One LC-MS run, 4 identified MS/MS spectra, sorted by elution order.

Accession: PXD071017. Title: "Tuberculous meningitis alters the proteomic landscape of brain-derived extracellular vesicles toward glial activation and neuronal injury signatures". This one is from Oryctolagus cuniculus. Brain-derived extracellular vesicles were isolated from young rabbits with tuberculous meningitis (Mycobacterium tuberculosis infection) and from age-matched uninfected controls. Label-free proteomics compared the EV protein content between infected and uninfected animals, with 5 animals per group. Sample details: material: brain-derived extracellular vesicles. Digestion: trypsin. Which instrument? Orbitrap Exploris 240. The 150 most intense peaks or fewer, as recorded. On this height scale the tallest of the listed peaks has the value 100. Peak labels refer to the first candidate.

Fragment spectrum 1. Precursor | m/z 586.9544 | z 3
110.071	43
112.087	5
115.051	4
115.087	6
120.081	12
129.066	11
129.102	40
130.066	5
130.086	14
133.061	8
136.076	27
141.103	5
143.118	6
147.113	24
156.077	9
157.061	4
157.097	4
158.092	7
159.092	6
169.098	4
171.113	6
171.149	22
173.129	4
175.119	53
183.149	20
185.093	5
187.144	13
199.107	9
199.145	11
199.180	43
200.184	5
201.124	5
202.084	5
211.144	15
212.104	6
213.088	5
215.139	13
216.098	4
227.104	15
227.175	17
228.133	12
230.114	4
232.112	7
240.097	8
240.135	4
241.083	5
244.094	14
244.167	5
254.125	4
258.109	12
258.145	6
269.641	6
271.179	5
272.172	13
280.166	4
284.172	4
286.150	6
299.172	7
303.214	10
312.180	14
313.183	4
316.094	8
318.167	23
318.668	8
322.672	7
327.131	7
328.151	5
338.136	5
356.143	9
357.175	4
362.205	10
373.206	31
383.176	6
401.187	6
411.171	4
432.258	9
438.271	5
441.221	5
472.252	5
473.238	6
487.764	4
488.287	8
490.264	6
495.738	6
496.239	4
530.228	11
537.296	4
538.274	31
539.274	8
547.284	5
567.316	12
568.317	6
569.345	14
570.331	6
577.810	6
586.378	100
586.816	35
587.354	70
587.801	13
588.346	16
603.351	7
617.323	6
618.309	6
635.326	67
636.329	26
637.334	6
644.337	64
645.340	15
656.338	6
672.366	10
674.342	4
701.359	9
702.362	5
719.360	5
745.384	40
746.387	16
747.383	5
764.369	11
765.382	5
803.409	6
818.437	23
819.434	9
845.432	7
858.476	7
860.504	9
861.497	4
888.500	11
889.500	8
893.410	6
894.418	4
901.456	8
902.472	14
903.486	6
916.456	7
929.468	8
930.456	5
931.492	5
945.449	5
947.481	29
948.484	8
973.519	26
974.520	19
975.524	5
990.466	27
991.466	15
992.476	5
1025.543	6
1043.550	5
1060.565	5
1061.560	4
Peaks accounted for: 175.12 is y1 +R; 312.18 is y2 +H; 441.22 is y3 +E; 538.27 is y4 +P; 269.64 is y4++; 635.33 is y5 +P; 318.17 is y5++; 764.37 is y6 +E; 893.41 is y7 +E; 990.47 is y8 +P; 495.74 is y8++; 115.05 is b2 +GG; 202.08 is b3 +S; 158.09 is y1-NH3; 338.14 is internal-EPE-H2O; 356.14 is internal-EPE; 357.18 is internal-VQE; 438.27 is internal-PIVQ; 567.32 is internal-PIVQE; 110.07 is imm. H; 112.09 is imm. R-NH3; 313.18 is y2 13C; 318.67 is y5++ 13C; 496.24 is y8++ 13C; 539.27 is y4 13C; 568.32 is internal-PIVQE 13C; 636.33 is y5 13C; 637.33 is y5 13C2; 894.42 is y7 13C; 991.47 is y8 13C; 992.48 is y8 13C2
Call: GGSPIVQEPEEPPEHR at M+1
P(correct): 99%
Chemical formula: C75H116N22O27 | From protein: Ankyrin 2 (ANK2, A0A5F9CNS6) | Observed mass: 1757.841 Da (M+1 peak) | Residues the ladder does not order: P4-E8

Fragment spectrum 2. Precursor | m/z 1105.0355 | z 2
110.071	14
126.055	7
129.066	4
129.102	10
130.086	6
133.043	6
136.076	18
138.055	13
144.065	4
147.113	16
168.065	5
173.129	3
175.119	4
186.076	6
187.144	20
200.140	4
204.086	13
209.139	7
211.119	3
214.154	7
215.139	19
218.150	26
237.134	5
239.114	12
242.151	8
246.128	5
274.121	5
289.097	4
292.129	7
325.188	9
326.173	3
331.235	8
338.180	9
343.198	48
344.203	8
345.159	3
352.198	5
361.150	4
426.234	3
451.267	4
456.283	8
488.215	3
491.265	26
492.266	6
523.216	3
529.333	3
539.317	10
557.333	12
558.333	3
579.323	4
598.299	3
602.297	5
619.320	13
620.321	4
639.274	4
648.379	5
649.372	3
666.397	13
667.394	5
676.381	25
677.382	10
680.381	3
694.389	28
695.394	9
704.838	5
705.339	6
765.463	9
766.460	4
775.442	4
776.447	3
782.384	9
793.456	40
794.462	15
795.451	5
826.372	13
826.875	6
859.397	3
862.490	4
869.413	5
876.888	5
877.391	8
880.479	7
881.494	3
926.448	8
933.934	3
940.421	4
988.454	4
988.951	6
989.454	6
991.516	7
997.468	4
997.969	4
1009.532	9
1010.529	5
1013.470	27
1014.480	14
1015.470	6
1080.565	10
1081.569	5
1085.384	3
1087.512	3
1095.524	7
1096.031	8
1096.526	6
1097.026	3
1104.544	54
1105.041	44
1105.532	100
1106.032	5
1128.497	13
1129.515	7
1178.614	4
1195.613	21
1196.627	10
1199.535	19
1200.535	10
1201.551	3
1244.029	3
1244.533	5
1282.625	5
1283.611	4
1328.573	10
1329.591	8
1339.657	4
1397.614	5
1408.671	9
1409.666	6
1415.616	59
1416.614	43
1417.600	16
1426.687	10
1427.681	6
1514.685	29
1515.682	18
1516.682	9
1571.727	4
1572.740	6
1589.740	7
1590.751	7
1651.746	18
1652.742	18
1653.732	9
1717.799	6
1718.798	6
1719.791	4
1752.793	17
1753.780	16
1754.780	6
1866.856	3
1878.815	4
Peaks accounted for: 147.11 is y1 +K; 218.15 is y2 +A; 331.24 is y3 +I; 491.27 is y4 +C[Carbamidomethyl]; 619.32 is y5 +Q; 782.38 is y6 +Y; 869.41 is y7 +S; 926.45 is y8 +G; 1013.47 is y9 +S; 1128.50 is y10 +D; 1199.54 is y11 +A; 1328.57 is y12 +E; 1415.62 is y13 +S; 1514.69 is y14 +V; 1651.75 is y15 +H; 826.37 is y15++; 1752.79 is y16 +T; 876.89 is y16++; 997.47 is y18++ +QI; 215.14 is b2 +TL; 343.20 is b3 +Q; 456.28 is b4 +I; 557.33 is b5 +T; 694.39 is b6 +H; 793.46 is b7 +V; 880.48 is b8 +S; 1009.53 is b9 +E; 1080.57 is b10 +A; 1195.61 is b11 +D; 598.30 is b11++; 1282.63 is b12 +S; 1339.66 is b13 +G; 1426.69 is b14 +S; 1589.74 is b15 +Y; 1717.80 is b16 +Q; 859.40 is b16++; 129.10 is y1-H2O; 130.09 is y1-NH3; 200.14 is y2-H2O; 602.30 is y5-NH3; 1397.61 is y13-H2O; 988.45 is y18-H2O++; 325.19 is b3-H2O; 326.17 is b3-NH3; 539.32 is b5-H2O; 676.38 is b6-H2O; 775.44 is b7-H2O; 862.49 is b8-H2O; 991.52 is b9-H2O; 1408.67 is b14-H2O; 704.84 is b14-H2O++; 705.34 is b14-NH3++; 1571.73 is b15-H2O; 1572.74 is b15-NH3; 187.14 is a2; 529.33 is a5; 666.40 is a6; 765.46 is a7; 1095.52 is precursor-H2O++; 209.14 is internal-HV-CO; 211.12 is internal-TH-CO; 214.15 is internal-LQ-CO; 237.13 is internal-HV; 239.11 is internal-TH; 242.15 is internal-LQ; 246.13 is internal-C[Carbamidomethyl]I-CO; 274.12 is internal-C[Carbamidomethyl]I; 289.10 is internal-QC[Carbamidomethyl]; 292.13 is internal-YQ; 338.18 is internal-THV; 345.16 is internal-C[Carbamidomethyl]IA; 352.20 is internal-ITH; 451.27 is internal-ITHV; 110.07 is imm. H; 133.04 is imm. C(cam); 136.08 is imm. Y; 344.20 is b3 13C; 492.27 is y4 13C; 558.33 is b5 13C; 620.32 is y5 13C; 667.39 is a6 13C; 677.38 is b6-H2O 13C; 695.39 is b6 13C; 766.46 is a7 13C; 776.45 is b7-H2O 13C; 794.46 is b7 13C; 826.88 is y15++ 13C; 877.39 is y16++ 13C; 988.95 is y18-H2O++ 13C; 989.45 is y18-H2O++ 13C2; 997.97 is y18++ 13C; 1010.53 is b9 13C; 1014.48 is y9 13C; 1081.57 is b10 13C; 1096.03 is precursor-H2O++ 13C; 1096.53 is precursor-H2O++ 13C2; 1097.03 is precursor-H2O++ 13C3; 1196.63 is b11 13C; 1200.54 is y11 13C; 1409.67 is b14-H2O 13C; 1416.61 is y13 13C; 1427.68 is b14 13C; 1515.68 is y14 13C; 1516.68 is y14 13C2; 1590.75 is b15 13C; 1652.74 is y15 13C; 1653.73 is y15 13C2; 1718.80 is b16 13C; 1719.79 is b16 13C2
Call: TLQITHVSEADSGSYQC[Carbamidomethyl]IAK at M+1
P(correct): 99%
Chemical formula: C93H150N26O34S | From protein: Neuronal cell adhesion molecule (NRCAM, A0A5F9DCZ1) | Observed mass: 2208.056 Da (M+1 peak) | Residues the ladder does not order: T1-L2

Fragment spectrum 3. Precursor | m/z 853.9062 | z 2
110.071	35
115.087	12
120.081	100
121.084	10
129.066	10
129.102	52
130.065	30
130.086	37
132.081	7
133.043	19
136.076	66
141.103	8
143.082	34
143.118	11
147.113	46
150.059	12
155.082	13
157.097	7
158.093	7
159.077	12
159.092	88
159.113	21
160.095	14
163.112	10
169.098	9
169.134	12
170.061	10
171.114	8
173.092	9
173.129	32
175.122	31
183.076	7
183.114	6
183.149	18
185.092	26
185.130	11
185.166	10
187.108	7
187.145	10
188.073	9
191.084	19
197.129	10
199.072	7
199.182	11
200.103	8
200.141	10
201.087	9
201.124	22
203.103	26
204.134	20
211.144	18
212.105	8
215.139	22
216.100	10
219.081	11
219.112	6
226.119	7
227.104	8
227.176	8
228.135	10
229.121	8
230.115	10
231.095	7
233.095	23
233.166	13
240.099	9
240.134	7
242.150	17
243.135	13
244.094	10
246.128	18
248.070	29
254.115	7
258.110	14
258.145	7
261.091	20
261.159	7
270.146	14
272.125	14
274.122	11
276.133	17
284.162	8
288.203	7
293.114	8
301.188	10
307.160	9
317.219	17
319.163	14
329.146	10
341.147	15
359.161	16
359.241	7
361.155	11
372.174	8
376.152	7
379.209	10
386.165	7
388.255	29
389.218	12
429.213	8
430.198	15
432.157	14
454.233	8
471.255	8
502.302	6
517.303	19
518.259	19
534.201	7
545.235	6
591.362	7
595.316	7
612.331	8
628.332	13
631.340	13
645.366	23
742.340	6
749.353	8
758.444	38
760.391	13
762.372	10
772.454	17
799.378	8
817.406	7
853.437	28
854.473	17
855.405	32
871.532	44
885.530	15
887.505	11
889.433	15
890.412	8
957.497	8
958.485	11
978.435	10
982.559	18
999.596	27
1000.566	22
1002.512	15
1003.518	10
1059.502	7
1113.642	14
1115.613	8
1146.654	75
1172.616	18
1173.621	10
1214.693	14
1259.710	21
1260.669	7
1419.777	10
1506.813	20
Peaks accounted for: 147.11 is y1 +K; 204.13 is y2 +G; 319.16 is y3 +D; 518.26 is y5 +AQ; 631.34 is y6 +L; 760.39 is y7 +E; 889.43 is y8 +E; 1002.51 is y9 +L; 1115.61 is y10 +L; 1172.62 is y11 +G; 261.09 is b2 +ME; 534.20 is b4 +WS; 817.41 is b7 +GLL; 129.10 is y1-H2O; 130.09 is y1-NH3; 187.11 is y2-NH3; 429.21 is y4-H2O; 430.20 is y4-NH3; 799.38 is b7-H2O; 233.10 is a2; 159.09 is imm. W; 160.10 is imm. W 13C; 1003.52 is y9 13C; 1173.62 is y11 13C
Call: MEWSGLLEELAQDGK at M+1
P(correct): 99%
Chemical formula: C74H116N18O26S | From protein: ATP-dependent 6-phosphofructokinase, platelet type (PFKP, P47859) | Observed mass: 1705.798 Da (M+1 peak) | Residues the ladder does not order: M1-E2, W3-S4, A11-Q12

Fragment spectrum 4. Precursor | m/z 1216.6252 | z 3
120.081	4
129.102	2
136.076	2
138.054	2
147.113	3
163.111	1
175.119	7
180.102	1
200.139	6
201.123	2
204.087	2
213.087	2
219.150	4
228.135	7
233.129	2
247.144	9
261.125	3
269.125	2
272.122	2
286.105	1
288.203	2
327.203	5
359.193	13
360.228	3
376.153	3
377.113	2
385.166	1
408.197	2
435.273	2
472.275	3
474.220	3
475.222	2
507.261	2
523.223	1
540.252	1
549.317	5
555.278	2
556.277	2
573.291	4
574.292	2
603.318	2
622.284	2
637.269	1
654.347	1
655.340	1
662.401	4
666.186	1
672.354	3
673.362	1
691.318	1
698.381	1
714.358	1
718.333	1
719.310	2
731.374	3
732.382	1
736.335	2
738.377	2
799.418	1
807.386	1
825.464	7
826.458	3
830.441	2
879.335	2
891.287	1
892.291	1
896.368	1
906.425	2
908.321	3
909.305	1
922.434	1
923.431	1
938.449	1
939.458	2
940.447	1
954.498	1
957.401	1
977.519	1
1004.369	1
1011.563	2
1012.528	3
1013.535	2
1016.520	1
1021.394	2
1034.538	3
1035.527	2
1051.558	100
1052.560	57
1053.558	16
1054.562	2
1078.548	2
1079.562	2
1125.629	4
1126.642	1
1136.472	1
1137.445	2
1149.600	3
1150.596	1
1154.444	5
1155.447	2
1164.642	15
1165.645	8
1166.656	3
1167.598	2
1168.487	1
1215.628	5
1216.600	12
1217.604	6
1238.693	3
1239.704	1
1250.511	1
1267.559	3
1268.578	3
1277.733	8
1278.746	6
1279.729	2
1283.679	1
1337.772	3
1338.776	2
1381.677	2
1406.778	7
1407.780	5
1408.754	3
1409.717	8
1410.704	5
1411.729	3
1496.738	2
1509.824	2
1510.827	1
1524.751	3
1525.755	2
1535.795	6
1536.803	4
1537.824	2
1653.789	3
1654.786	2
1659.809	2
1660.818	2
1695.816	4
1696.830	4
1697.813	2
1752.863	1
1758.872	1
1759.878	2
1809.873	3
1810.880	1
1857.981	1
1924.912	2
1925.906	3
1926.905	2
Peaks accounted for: 147.11 is y1 +K; 359.19 is y3 +PD; 180.10 is y3++; 472.28 is y4 +L; 603.32 is y5 +M; 731.37 is y6 +Q; 830.44 is y7 +V; 977.52 is y8 +F; 1078.55 is y9 +T; 1149.60 is y10 +A; 1409.72 is y12 +PY; 1524.75 is y13 +D; 1653.79 is y14 +E; 1752.86 is y15 +V; 228.14 is b2 +NI; 327.20 is b3 +V; 698.38 is b6 +LEE; 1012.53 is b9 +GKE; 1125.63 is b10 +I; 1238.69 is b11 +L; 1337.77 is b12 +V; 1509.82 is b14 +GD; 129.10 is y1-H2O; 714.36 is y6-NH3; 738.38 is b7-NH3; 200.14 is a2; 272.12 is internal-VGD; 376.15 is internal-DPY; 120.08 is imm. F; 136.08 is imm. Y; 732.38 is y6 13C; 1013.54 is b9 13C; 1126.64 is b10 13C; 1150.60 is y10 13C; 1239.70 is b11 13C; 1338.78 is b12 13C; 1510.83 is b14 13C; 1525.76 is y13 13C; 1654.79 is y14 13C
Call: NIVLEEGKEILVGDVGQTVEDPYATFVQMLPDK at M+1
P(correct): 98%
Chemical formula: C163H260N38O54S | From protein: ADF-H domain-containing protein (A0A5F9C8D3) | Observed mass: 3646.854 Da (M+1 peak) | Residues the ladder does not order: N1-I2, L4-E6, G7-E9, G13-D14, V15-T18, P22-Y23, P31-D32